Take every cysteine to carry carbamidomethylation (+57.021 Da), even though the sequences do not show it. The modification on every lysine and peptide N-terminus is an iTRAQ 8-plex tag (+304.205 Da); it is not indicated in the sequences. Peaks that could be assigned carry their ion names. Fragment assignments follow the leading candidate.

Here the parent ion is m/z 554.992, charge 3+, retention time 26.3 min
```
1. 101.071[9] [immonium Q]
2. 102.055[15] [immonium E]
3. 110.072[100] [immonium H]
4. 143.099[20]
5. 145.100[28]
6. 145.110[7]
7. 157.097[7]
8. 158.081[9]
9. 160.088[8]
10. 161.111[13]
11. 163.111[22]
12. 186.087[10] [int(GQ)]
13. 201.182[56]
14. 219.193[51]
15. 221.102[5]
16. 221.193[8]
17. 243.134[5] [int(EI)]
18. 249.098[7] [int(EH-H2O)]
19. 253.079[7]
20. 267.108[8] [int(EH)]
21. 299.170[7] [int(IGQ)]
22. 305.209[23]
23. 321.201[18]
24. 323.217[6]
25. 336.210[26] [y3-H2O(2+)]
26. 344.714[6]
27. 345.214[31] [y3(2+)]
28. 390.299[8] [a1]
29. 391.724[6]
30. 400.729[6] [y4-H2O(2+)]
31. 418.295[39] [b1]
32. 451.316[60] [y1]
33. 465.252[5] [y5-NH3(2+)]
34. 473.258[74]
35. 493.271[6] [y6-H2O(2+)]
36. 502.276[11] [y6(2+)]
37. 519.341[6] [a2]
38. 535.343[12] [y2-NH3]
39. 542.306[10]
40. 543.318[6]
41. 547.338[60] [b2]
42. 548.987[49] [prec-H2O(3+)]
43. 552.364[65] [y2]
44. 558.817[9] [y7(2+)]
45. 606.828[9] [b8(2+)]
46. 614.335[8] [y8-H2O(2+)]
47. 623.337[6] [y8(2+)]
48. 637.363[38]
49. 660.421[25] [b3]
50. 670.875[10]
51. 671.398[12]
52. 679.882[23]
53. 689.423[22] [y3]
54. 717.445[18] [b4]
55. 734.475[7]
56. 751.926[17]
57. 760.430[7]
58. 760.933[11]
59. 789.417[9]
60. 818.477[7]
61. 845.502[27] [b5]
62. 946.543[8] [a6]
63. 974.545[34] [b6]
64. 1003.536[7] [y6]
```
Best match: IEIGQEHTK (near certain)
Elemental formula: C59[13C]14H123N19[15N]2O22
Calculated monoisotopic mass: 1661.9562 Da
Matched intensity: 58%
Bonds covered: 8 of 8
Neutral mass: 1661.954 Da
Residues the ladder does not order: none

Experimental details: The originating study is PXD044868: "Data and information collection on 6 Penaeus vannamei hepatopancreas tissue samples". Species: Penaeus vannamei. Conditions of this sample: material: hepatopancreas; treatment: white spot syndrome virus infection; time: 12 h post infection. The protease here was trypsin. The instrument used was Q Exactive HF.